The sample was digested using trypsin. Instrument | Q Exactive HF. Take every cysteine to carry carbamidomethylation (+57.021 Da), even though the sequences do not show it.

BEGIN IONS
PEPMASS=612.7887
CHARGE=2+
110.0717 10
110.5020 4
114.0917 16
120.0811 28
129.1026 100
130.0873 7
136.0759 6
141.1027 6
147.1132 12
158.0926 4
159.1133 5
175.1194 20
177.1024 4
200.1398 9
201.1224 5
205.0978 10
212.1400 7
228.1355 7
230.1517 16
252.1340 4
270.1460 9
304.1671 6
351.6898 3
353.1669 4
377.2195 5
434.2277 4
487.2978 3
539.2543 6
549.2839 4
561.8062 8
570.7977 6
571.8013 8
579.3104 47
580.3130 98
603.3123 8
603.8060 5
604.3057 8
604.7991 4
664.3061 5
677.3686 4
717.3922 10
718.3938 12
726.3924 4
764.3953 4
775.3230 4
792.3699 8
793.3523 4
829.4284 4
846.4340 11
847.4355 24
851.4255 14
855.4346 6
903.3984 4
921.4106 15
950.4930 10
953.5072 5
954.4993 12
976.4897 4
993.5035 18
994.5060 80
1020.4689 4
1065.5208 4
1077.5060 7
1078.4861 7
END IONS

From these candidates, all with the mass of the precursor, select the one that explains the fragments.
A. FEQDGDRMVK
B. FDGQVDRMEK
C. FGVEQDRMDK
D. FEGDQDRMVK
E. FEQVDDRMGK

C. Ion matches (b and y): 4 for A, 3 for B, 10 for C, 4 for D and 3 for E.

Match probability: 0.99
Matched peaks: immonium F 120.0811; y1-H2O 129.1026; y1-NH3 130.0873; y1 147.1132; a2 177.1024; b2 205.0978; b3 304.1671; y9++ 539.2543; y4 549.2839; y5 664.3061; y6 792.3699; y7-H2O 903.3984; y7 921.4106; y8 1020.4689; y9 1077.5060